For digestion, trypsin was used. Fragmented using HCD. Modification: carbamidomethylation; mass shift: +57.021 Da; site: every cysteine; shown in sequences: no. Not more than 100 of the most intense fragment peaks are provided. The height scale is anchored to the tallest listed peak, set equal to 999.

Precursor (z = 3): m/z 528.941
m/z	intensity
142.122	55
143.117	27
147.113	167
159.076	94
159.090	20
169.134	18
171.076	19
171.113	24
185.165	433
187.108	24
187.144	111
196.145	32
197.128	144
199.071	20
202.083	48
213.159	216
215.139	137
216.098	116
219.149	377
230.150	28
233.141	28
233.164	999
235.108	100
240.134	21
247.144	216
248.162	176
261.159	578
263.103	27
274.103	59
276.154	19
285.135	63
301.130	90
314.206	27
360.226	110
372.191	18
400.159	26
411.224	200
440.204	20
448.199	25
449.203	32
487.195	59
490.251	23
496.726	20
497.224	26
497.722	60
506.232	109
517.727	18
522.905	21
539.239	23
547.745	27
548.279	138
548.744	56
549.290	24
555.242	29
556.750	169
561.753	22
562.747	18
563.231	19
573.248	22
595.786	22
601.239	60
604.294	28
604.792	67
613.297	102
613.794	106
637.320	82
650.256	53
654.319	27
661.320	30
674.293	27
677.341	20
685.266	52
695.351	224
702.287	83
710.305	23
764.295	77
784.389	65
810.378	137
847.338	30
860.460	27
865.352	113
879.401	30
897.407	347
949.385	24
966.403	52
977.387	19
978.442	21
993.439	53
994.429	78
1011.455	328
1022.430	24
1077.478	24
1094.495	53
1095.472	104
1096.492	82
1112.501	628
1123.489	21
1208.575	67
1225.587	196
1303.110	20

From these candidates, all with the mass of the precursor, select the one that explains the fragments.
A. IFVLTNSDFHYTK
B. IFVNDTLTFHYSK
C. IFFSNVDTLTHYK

A

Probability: 99%
Fragment assignments: 147.113 = y1+; 185.165 = VL-CO internal; 187.144 = LT-CO internal; 197.128 = LT-H2O internal; 202.083 = NS internal; 213.159 = VL internal; 215.139 = LT internal; 216.098 = TN internal; 219.149 = FV-CO internal; 230.150 = y2-H2O+; 233.164 = a2+; 235.108 = DF-CO internal; 247.144 = FV internal; 248.162 = y2+; 261.159 = b2+; 263.103 = DF internal; 285.135 = FH internal; 301.130 = HY internal; 314.206 = VLT internal; 360.226 = b3+; 400.159 = DFH internal; 411.224 = y3+; 440.204 = y7-H2O++; 448.199 = FHY internal; 449.203 = y7++; 487.195 = SDFH internal; 497.224 = y8-H2O++; 497.722 = y8-NH3++; 506.232 = y8++; 547.745 = y9-H2O++; 548.279 = y4+; 556.750 = y9++; 604.294 = y10-H2O++; 613.297 = y10++; 613.794 = y10++ isotope; 654.319 = y11-NH3++; 677.341 = y5-H2O+; 695.351 = y5+; 810.378 = y6+; 879.401 = y7-H2O+; 897.407 = y7+; 993.439 = y8-H2O+; 994.429 = y8-NH3+; 1011.455 = y8+; 1094.495 = y9-H2O+; 1095.472 = y9-NH3+; 1112.501 = y9+; 1225.587 = y10+